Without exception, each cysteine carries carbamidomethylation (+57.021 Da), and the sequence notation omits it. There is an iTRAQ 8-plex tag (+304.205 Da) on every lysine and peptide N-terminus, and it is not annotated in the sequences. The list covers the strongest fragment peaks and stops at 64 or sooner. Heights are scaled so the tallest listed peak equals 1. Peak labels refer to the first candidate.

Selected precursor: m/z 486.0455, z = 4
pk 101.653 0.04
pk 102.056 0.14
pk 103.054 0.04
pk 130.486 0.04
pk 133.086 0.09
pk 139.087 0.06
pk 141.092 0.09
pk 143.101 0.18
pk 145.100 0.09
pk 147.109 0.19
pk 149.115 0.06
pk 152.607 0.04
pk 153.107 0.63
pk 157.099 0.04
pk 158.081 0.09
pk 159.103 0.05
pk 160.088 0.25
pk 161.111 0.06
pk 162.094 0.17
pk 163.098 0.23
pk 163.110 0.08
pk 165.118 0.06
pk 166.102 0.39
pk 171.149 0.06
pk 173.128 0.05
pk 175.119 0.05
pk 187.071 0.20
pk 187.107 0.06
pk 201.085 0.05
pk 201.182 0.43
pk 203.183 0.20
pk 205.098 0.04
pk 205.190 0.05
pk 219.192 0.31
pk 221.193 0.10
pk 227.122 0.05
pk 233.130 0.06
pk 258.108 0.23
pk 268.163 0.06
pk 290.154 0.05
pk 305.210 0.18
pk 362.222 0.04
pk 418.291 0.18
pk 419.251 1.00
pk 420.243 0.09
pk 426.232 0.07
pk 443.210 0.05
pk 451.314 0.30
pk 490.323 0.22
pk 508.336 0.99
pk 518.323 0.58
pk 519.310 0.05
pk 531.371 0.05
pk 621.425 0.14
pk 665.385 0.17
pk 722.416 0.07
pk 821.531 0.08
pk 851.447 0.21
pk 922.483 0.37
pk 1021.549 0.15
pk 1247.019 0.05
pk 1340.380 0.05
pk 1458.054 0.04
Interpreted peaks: y1 +K 451.314; y2 +G 508.336; y5 +SLL 821.531; b1 +N 419.251; b2 +V 518.323; b3 +F 665.385; b5 +GE 851.447; b6 +A 922.483; b7 +V 1021.549; a2 490.323; int. GE 187.071; int. VS 187.107; int. EA 201.085; int. GEA 258.108; E immonium 102.056; intact tag 305.210
Sequence: NVFGEAVVSLLGK
Confidence: 99%
Runners-up: n/a
Modified residues: only the fixed ones
Chemical formula: C75[13C]14H149N21[15N]2O24
Calculated monoisotopic mass: 1940.1556 Da
Intensity explained: 48%
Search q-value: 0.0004
Protein match: Transketolase (MAE_61820, B0JKF0)
Residues: 318-330
Taxon: Microcystis aeruginosa

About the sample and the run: Sample origin: Microcystis aeruginosa. Conditions of this sample: strain: FACHB-905; material: cells; medium: BG-11 with varied phosphorus; time: 7 days; mixed conditions: phosphorus 5.4 mg/L (2 replicates), 0.054 mg/L (3 replicates), 0 mg/L (3 replicates); fraction: SCX fraction 5. Digestion enzyme: trypsin. Peptides were fragmented with HCD and the spectra were recorded on Q Exactive HF.